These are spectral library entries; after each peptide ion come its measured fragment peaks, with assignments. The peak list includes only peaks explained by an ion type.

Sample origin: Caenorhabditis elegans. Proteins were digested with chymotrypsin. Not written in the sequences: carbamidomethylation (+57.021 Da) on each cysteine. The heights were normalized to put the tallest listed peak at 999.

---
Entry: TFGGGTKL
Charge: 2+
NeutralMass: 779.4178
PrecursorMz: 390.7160
mzs: [86.097, 120.081, 131.082, 159.077, 172.072, 205.098, 212.140, 221.129, 230.150, 243.171, 249.124, 260.198, 273.120, 288.135, 361.245, 402.178, 418.267, 475.289, 514.299, 532.310, 679.379]
intensities: [35, 239, 22, 12, 22, 22, 47, 999, 90, 36, 43, 170, 67, 13, 27, 15, 22, 35, 35, 208, 15]
annotation: ["immonium L/I", "immonium F", "int GT-CO", "int GT", "int GGG", "int FG", "int TK-H2O", "a2", "int TK", "y2-NH3", "b2", "y2", "int GGGT", "b3-H2O", "y3", "b5-H2O", "y4", "y5", "y6-H2O", "y6", "y7"]
Confidence in the match: high, 99%